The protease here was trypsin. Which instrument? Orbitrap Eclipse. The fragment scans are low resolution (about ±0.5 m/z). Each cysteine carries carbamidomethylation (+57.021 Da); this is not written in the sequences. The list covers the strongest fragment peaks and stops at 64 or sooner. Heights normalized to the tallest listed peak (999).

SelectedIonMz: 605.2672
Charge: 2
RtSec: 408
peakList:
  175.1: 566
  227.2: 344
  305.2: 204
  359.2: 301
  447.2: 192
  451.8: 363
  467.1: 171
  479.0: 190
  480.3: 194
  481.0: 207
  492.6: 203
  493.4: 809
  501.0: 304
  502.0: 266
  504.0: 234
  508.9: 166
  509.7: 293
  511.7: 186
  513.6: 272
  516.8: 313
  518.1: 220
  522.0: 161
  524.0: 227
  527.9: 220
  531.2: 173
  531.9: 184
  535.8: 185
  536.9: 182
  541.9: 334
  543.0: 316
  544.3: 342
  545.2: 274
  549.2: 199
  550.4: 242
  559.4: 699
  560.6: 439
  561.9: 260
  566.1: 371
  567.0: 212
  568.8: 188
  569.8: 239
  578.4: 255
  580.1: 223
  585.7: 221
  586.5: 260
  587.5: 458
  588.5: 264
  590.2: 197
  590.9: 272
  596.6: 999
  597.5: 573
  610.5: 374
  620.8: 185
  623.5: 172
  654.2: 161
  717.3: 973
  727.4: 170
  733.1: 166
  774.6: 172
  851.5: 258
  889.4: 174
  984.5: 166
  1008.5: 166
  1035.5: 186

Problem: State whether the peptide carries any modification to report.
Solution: Negative.

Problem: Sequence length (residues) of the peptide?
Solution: 10 residues long.

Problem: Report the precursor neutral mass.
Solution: 1208.520 Da, i.e. (m/z − 1.00728) × 2.

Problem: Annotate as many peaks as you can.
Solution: 175.1 = y_1; 493.4 = y_4; 851.5 = y_7; 561.9 = y_9 2+; 359.2 = b_3; 717.3 = b_6; 1035.5 = b_9; 227.2 = b_2-NH3; 596.6 = p-H2O 2+

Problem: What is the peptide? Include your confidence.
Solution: SRDENDGNFR, good